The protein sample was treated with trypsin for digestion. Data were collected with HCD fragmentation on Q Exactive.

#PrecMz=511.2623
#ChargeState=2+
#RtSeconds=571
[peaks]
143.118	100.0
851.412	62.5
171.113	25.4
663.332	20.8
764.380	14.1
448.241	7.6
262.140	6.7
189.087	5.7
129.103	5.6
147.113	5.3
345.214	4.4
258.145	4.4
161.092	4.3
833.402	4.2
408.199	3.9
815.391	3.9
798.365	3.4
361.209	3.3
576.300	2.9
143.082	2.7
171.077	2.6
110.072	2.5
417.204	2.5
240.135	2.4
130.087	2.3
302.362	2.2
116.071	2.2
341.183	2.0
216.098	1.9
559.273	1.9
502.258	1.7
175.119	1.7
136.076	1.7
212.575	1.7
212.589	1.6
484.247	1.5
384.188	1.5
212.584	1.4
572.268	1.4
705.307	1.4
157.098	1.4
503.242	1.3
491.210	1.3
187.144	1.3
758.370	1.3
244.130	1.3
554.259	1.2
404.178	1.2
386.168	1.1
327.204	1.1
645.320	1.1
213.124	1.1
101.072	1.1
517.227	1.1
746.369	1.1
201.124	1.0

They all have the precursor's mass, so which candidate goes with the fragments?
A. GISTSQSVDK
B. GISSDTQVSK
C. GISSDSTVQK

Answer: A

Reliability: almost certain, 99%
Assigned peaks: 101.072 [imm. Q], 129.103 [y1-H2O], 130.087 [y1-NH3], 143.118 [a2], 147.113 [y1], 161.092 [internal-ST-CO], 171.077 [internal-ST-H2O], 171.113 [b2], 189.087 [internal-ST], 201.124 [internal-IS], 216.098 [internal-SQ], 240.135 [b3-H2O], 244.130 [y2-H2O], 258.145 [b3], 262.140 [y2], 341.183 [b4-H2O], 361.209 [y3], 404.178 [internal-STSQ], 417.204 [y8-H2O++], 448.241 [y4], 502.258 [prec-H2O++], 559.273 [y5-NH3], 576.300 [y5], 645.320 [y6-H2O], 663.332 [y6], 746.369 [y7-H2O], 764.380 [y7], 833.402 [y8-H2O], 851.412 [y8]